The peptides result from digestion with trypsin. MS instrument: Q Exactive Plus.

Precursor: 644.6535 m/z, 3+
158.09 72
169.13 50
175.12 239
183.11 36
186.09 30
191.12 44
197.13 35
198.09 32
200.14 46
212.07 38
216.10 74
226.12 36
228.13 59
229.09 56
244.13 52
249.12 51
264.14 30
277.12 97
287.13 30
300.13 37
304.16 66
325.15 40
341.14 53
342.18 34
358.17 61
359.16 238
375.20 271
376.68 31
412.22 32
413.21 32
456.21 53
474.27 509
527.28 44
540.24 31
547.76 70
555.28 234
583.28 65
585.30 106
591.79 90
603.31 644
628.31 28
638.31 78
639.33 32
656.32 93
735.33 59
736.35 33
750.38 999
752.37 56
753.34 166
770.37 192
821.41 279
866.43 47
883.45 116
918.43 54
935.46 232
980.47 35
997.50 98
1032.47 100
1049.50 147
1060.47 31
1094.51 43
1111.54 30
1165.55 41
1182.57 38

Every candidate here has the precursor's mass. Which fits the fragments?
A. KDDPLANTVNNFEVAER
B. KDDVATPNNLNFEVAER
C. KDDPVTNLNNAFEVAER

It's C: KDDPVTNLNNAFEVAER. Counting the matched b and y ions gives 11 for A, 10 for B and 20 for C.

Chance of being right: 0.99
Ions assigned:
m/z 750.38: y6
m/z 603.31: y5
m/z 474.27: y4
m/z 821.41: y7
m/z 375.20: y3
m/z 175.12: y1
m/z 359.16: b3
m/z 555.28: b5
m/z 935.46: y8
m/z 770.37: b7
m/z 753.34: b7-NH3
m/z 1049.50: y9
m/z 883.45: b8
m/z 585.30: y5-H2O
m/z 1032.47: y9-NH3
m/z 997.50: b9
m/z 277.12: internal FE
m/z 656.32: b6
m/z 591.79: b11++
m/z 638.31: b6-H2O
m/z 216.10: internal TN
m/z 158.09: y1-NH3
m/z 547.76: b10-NH3++
m/z 304.16: y2
m/z 583.28: b11-NH3++
m/z 358.17: y3-NH3
m/z 228.13: internal NL
m/z 229.09: internal NN
m/z 918.43: y8-NH3
m/z 341.14: b3-H2O
m/z 456.21: b4
m/z 244.13: b2
m/z 249.12: internal FE-CO
m/z 169.13: internal PV-CO
m/z 866.43: b8-NH3
m/z 200.14: internal NL-CO
m/z 527.28: a5
m/z 1094.51: b10-NH3
m/z 1165.55: b11-NH3
m/z 1182.57: b11
m/z 226.12: b2-H2O
m/z 197.13: internal PV
m/z 980.47: b9-NH3
m/z 342.18: internal NLN
m/z 413.21: internal DPVT
m/z 412.22: internal PVTN
m/z 198.09: internal TN-H2O
m/z 376.68: b7-H2O++
m/z 186.09: internal NA
m/z 287.13: y2-NH3
m/z 1111.54: b10